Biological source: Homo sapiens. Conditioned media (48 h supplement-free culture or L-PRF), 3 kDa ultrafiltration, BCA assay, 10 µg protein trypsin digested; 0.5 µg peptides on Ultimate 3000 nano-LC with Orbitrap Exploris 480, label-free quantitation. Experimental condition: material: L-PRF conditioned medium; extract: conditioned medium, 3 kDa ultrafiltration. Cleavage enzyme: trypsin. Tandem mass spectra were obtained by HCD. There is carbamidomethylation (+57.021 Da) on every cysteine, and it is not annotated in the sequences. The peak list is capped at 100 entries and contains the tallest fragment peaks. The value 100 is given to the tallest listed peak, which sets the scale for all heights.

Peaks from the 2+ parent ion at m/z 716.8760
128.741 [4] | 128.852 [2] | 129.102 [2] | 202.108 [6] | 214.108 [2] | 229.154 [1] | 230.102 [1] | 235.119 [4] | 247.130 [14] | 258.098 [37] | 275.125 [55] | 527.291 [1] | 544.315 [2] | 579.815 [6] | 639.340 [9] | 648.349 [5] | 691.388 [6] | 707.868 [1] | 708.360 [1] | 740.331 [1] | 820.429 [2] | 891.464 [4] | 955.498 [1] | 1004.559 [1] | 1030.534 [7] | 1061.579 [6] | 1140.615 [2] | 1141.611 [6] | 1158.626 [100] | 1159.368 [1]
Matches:
- HHPGIAEFPSRGK - 99%
Elemental formula: C64H97N21O17
Monoisotopic mass: 1431.7371 Da
Precursor mass error: +0.2 ppm
Intensity explained: 78%
Backbone bonds with an ion: 8 of 12
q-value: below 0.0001
From protein: Fibrinogen alpha chain (FGA, P02671)
Species: Homo sapiens
Neutral mass: 1431.737 Da
Order not shown by the fragments: P9-K13
What each peak is:
129.102  y1-H2O
235.119  HP internal
247.130  a2
275.125  b2
527.291  y5-NH3
544.315  y5
579.815  y11^2
639.340  y12-H2O^2
648.349  y12^2
691.388  y6
707.868  parent-H2O^2
708.360  parent-NH3^2
820.429  y7
891.464  y8
1004.559  y9
1061.579  y10
1140.615  y11-H2O
1141.611  y11-NH3
1158.626  y11